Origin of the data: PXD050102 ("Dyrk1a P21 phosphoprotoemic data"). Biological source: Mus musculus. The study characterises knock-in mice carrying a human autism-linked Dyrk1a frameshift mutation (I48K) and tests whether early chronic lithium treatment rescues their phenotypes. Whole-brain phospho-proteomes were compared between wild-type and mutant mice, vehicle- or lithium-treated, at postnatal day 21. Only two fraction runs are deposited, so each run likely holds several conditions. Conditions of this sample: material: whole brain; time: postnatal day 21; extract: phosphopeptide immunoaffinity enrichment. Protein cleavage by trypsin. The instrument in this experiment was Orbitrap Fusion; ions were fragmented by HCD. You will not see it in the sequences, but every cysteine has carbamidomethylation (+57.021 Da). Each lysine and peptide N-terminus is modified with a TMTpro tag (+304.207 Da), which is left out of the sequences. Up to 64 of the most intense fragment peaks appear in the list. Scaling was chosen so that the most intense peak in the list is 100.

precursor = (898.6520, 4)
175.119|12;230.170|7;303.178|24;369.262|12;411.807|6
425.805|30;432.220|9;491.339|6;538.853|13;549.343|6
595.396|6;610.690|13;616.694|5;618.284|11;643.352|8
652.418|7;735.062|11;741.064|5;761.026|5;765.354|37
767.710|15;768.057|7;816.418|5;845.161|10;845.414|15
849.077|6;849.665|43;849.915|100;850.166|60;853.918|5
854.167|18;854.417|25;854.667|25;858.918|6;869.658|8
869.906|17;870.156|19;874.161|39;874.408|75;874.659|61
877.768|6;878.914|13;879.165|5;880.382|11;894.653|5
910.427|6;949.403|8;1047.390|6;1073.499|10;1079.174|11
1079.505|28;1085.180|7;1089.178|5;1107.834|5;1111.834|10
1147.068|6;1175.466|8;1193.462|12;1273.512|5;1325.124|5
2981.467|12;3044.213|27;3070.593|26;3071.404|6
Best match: KLPELNWRS(+79.97)DEEDEDS(+79.97)DFGEEQR (confident)
Molecular formula: C134[13C]14H227N35[15N]4O60P2; Error: +1.5 ppm; Share of listed intensity explained: 39%; Backbone bonds with an ion: 15 of 22; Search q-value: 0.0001; Source protein: Glycerol-3-phosphate acyltransferase 1, mitochondrial (Gpam, Q61586); Taxon: Mus musculus; Observed mass: 3590.579 Da
Fragment annotation:
175.119,y1
303.178,y2
369.262,b1^2
425.805,b2^2
432.220,y3
538.853,b4^2
549.343,b8^3
595.396,b5^2
618.284,y5
643.352,b10^3
652.418,b6^2
765.354,y6
767.710,b13^3
849.077,b15^3
874.161,parent-98^4
874.408,parent-98^4 13C
874.659,parent-98^4 13C2
880.382,y7
949.403,y8-98
1047.390,y8
1193.462,y10-98